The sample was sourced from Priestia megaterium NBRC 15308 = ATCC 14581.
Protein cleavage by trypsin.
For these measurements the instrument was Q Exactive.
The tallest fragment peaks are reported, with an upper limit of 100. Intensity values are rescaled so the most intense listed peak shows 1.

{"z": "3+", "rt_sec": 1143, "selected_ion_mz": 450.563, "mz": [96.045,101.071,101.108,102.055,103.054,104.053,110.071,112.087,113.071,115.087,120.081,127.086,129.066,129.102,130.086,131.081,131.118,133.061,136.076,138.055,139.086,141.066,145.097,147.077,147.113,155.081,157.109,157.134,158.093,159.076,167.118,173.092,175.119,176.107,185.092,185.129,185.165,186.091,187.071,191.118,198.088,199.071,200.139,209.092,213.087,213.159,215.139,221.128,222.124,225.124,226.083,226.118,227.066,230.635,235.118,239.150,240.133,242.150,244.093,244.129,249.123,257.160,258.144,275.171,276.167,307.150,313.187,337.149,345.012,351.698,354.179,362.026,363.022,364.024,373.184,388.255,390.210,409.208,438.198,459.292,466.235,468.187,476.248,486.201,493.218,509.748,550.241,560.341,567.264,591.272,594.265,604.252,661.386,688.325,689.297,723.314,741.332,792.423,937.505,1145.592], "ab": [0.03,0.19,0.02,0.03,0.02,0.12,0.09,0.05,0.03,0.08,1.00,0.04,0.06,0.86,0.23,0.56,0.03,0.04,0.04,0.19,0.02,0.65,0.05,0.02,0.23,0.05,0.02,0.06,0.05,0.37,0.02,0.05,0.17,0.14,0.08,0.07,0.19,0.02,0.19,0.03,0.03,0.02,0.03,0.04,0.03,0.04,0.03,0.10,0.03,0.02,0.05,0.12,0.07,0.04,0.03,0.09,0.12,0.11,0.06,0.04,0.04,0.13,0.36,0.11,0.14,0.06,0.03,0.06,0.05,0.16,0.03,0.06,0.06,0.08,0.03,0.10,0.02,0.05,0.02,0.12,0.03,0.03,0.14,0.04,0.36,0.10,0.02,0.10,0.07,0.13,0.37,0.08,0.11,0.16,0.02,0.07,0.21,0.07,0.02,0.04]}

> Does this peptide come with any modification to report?
The answer is no.

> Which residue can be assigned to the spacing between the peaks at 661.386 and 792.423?
Gap: 131.037 | Match: methionine (M) | Residue mass: 131.040

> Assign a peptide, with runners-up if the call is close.
ADQDKMTTALQK [confident]

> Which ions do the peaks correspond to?
y1-18 = 129.10; a2 = 159.08; y2-17 = 258.14; y1-17 = 130.09; y1 = 147.11; b2 = 187.07; imm(Q) = 101.07; y2-18 = 257.16; y4 = 459.29; imm(M) = 104.05; y2 = 275.17; y6 = 661.39; y3 = 388.26; y5 = 560.34; y7 = 792.42; y10-18 = 1145.59; b6 = 689.30; imm(K) = 101.11
Likely interfering peptide: SAFTCNTR (2+, m/z 450.21): y1 = 175.12; y2 = 276.17; y3 = 390.21; y4 = 493.22; y5 = 594.27; y6 = 741.33